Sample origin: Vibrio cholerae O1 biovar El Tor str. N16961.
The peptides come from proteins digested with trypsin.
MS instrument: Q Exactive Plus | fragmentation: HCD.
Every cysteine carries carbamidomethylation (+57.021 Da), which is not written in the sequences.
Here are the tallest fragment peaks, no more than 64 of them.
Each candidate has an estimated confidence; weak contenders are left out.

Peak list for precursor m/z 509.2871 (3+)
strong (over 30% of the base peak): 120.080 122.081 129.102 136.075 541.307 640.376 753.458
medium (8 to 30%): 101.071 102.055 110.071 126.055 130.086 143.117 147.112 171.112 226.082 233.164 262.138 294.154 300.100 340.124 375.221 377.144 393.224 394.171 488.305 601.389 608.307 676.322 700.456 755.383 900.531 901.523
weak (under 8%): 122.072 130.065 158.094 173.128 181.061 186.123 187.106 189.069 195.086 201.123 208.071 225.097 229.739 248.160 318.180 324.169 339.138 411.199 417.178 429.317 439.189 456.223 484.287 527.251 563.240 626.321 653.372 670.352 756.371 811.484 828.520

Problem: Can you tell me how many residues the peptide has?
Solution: 14 residues long.

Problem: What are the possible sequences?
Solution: QNNVAVFIVGHVTK, confident

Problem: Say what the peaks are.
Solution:
147.112	y1
248.160	y2
484.287	y4
541.307	y5
640.376	y6
753.458	y7
900.531	y8
456.223	b4
527.251	b5
626.321	b6
129.102	y1-H2O
130.086	y1-NH3
225.097	b2-H2O
226.082	b2-NH3
339.138	b3-H2O
340.124	b3-NH3
439.189	b4-NH3
608.307	b6-H2O
755.383	b7-H2O
756.371	b7-NH3
101.071	a1
143.117	int(VA-CO)
171.112	int(VA)
173.128	int(VT-CO)
195.086	int(GH)
201.123	int(VT)
294.154	int(VGH)
318.180	int(AVF)
393.224	int(VGHV)
110.071	imm H
120.080	imm F

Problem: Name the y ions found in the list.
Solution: y1, y2, y4, y5, y6, y7 and y8.

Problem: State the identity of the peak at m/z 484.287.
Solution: Identity of m/z 484.287: y4 - the last 4 residues (HVTK), charge 1+.

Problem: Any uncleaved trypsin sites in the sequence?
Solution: Zero.

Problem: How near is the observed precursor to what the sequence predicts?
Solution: Calc. m/z 509.2877, error -1.2 ppm.